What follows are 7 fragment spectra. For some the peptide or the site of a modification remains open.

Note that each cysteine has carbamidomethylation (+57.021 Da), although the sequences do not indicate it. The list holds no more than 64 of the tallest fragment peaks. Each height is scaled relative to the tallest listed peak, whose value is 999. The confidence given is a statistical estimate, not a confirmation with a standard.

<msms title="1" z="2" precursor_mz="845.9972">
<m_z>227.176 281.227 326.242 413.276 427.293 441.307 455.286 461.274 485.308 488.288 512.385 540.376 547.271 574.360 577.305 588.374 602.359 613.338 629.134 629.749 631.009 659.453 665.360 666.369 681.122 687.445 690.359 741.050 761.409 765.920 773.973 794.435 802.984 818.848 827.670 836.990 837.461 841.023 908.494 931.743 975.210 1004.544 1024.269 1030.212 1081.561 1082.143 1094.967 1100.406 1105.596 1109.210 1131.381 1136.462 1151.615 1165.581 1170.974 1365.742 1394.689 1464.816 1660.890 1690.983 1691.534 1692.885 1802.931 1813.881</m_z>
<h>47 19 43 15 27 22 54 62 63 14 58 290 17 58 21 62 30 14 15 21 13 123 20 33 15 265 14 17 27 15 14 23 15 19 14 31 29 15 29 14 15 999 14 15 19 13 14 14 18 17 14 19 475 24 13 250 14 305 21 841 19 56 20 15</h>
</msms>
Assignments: 665.360: y5, 1004.544: y8 +PEL, 1151.615: y9 +F, 1365.742: y10 +K[hydroxyisobutyryl], 1464.816: y11 +V, 227.176: b2 +LL, 326.242: b3 +V, 540.376: b4 +K[hydroxyisobutyryl], 687.445: b5 +F, 761.409: y6-NH3, 512.385: a4, 659.453: a5, 836.990: parent-H2O++, 1690.983: parent, 427.293: LVK[hydroxyisobutyryl] internal, 461.274: VK[hydroxyisobutyryl]F internal, 574.360: LVK[hydroxyisobutyryl]F internal
Putative IDs:
1. LLVK[hydroxyisobutyryl]FPELNYQLK: 0.40

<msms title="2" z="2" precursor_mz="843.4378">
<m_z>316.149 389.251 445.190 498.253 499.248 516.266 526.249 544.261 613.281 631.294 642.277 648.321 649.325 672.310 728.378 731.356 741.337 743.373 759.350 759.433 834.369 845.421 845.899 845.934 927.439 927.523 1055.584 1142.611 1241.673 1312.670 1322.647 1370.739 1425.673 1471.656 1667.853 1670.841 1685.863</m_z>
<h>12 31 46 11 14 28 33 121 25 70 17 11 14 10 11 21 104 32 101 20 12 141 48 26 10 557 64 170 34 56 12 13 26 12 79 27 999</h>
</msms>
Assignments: 389.251: y2 +K[hydroxyisobutyryl]R, 759.433: y5 +QEL, 927.523: y7 +PA, 1055.584: y8 +Q, 1142.611: y9 +S, 1241.673: y10 +V, 1370.739: y11 +E, 743.373: y12++ +D, 316.149: b3 +SLD, 445.190: b4 +E, 544.261: b5 +V, 631.294: b6 +S, 759.350: b7 +Q, 927.439: b9 +PA, 526.249: b5-H2O, 613.281: b6-H2O, 741.337: b7-H2O, 516.266: a5, 731.356: a7, 1685.863: parent
Putative IDs:
1. SLDEVSQPAQELK[hydroxyisobutyryl]R: 0.90

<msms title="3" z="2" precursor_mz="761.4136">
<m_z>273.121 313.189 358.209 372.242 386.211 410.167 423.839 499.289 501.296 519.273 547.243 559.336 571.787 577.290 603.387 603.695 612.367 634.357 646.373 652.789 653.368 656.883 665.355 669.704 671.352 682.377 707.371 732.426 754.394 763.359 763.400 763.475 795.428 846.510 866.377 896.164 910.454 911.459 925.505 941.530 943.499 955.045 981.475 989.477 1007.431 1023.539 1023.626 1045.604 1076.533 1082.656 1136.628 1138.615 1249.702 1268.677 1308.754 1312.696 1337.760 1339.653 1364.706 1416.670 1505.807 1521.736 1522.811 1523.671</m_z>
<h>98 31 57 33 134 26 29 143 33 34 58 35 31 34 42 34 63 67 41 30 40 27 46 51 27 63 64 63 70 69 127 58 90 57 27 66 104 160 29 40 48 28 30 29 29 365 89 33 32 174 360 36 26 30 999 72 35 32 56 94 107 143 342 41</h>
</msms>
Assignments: 795.428: y6, 910.454: y7 +D, 1023.539: y8 +L, 1136.628: y9 +L, 1249.702: y10 +I, 682.377: y11++ +N, 273.121: b3 +SAN, 386.211: b4 +I, 499.289: b5 +L, 612.367: b6 +L, 941.530: b8 +DK[hydroxyisobutyryl], 358.209: a4
Putative IDs:
1. SANILLDK[hydroxyisobutyryl]DFTAK: 0.60
2. SANILLDKDFTAK[hydroxyisobutyryl]: 0.30
Same sequence; the site is what is uncertain.

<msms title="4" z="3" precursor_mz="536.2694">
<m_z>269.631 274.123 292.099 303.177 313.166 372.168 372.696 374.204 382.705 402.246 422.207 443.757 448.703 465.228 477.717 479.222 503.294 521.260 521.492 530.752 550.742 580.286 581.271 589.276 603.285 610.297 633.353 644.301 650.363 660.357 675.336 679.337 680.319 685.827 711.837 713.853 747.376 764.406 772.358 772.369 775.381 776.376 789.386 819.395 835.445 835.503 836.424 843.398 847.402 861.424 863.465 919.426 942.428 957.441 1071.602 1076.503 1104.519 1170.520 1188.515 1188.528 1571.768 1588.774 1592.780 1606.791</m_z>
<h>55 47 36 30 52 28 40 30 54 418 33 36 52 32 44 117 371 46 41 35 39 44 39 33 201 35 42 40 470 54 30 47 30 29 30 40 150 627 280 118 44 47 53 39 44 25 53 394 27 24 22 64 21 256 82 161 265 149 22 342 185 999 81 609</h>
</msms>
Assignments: no assignments
Putative IDs: no confident match

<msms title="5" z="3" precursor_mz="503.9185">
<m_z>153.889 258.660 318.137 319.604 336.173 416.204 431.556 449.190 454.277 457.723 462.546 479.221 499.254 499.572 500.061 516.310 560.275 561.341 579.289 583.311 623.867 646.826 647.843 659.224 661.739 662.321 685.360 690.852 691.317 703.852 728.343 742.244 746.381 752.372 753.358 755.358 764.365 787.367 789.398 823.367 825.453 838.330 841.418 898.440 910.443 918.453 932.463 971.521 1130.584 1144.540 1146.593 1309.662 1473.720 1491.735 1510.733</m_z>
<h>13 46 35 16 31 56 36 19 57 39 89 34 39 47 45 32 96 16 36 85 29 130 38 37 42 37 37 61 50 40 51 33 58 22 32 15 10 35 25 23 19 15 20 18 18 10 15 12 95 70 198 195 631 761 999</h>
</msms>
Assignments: 454.277: y4, 583.311: y5 +E, 746.381: y6 +Y, 932.463: y7 +W, 1146.593: y8 +K[hydroxyisobutyryl], 1309.662: y9 +Y, 690.852: y10++ +A, 764.365: b5, 457.723: y7-H2O++, 646.826: y9-NH3++, 560.275: b4-H2O
Putative IDs:
1. EAYK[hydroxyisobutyryl]WYELGHK: 0.90

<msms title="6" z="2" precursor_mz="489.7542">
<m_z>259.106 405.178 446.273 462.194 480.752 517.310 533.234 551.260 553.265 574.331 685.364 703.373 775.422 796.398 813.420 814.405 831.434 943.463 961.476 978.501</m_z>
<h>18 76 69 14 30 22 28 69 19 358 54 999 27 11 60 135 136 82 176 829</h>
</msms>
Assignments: 446.273: y3 +GK[hydroxyisobutyryl]R, 517.310: y4 +A, 574.331: y5 +G, 703.373: y6 +E, 831.434: y7 +Q, 405.178: b3 +FQE, 462.194: b4 +G, 533.234: b5 +A, 685.364: y6-H2O, 813.420: y7-H2O, 814.405: y7-NH3, 259.106: b2-NH3, 480.752: parent-H2O++, 978.501: parent
Putative IDs:
1. FQEGAGK[hydroxyisobutyryl]R: 0.90

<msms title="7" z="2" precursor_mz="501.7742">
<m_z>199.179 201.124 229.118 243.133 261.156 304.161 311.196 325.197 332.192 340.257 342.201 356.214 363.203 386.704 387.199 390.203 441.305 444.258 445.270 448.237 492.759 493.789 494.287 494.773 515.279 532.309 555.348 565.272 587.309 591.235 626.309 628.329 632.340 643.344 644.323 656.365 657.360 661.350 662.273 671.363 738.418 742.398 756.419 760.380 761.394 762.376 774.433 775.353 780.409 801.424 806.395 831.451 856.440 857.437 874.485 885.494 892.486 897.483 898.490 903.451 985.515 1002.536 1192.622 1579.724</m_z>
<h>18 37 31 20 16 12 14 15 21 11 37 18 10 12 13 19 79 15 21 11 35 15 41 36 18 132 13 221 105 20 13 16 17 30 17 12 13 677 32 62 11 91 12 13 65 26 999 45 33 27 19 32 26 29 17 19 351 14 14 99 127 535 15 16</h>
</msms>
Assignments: 261.156: y2 +NK, 332.192: y3 +A, 532.309: y4 +K[Lactyl], 661.350: y5 +E, 774.433: y6 +L, 444.258: y7++ +L, 229.118: b2 +DL, 342.201: b3 +L, 671.363: b5 +EK[Lactyl], 742.398: b6 +A, 856.440: b7 +N, 515.279: y4-NH3, 643.344: y5-H2O, 644.323: y5-NH3, 756.419: y6-H2O, 201.124: a2, 243.133: LE internal, 356.214: LLE internal
Putative IDs:
1. DLLEK[Lactyl]ANK: 0.75

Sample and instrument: Biological source: Mus musculus. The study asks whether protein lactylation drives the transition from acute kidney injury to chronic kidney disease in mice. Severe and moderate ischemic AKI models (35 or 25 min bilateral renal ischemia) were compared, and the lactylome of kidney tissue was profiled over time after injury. The protease used was trypsin. The experiment used timsTOF Pro as its mass spectrometer. Multiply charged fragments may be listed at their singly charged m/z, since the data were charge-deconvoluted.